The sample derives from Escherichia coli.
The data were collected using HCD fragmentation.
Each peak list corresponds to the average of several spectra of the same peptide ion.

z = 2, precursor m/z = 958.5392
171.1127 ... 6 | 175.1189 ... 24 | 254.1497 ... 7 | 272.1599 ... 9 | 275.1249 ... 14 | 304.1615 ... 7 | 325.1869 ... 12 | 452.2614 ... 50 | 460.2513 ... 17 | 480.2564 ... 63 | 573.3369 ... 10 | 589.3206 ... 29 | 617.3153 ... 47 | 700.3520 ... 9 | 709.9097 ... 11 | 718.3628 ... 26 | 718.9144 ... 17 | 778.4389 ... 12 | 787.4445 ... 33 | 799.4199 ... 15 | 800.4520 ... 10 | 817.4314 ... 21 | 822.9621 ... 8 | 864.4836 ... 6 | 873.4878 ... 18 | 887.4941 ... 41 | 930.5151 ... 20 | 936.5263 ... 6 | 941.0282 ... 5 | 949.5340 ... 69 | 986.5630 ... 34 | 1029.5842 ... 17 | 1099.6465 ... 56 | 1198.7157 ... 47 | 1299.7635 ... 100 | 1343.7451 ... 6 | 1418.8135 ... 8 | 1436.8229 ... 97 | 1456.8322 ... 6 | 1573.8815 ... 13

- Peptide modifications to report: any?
  No, none to report.

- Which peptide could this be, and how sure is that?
  AVTAHHTVLVSNIIGVER [near certain]

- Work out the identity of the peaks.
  {"y1": 175.1189, "y2": 304.1615, "y4": 460.2513, "y5": 573.3369, "y8": 887.4941, "y9": 986.5630, "y10": 1099.6465, "y11": 1198.7157, "y12": 1299.7635, "y13": 1436.8229, "y13++": 718.9144, "y14": 1573.8815, "y14++": 787.4445, "y15++": 822.9621, "y16++": 873.4878, "b2": 171.1127, "b3": 272.1599, "b5": 480.2564, "b6": 617.3153, "b7": 718.3628, "b8": 817.4314, "b9": 930.5151, "b10": 1029.5842, "b13": 1343.7451, "b14": 1456.8322, "y13-H2O": 1418.8135, "y13-H2O++": 709.9097, "y14-H2O++": 778.4389, "y16-H2O++": 864.4836, "b3-H2O": 254.1497, "b4-H2O": 325.1869, "b7-H2O": 700.3520, "b8-H2O": 799.4199, "a5": 452.2614, "a6": 589.3206, "parent-H2O++": 949.5340, "int. HH": 275.1249}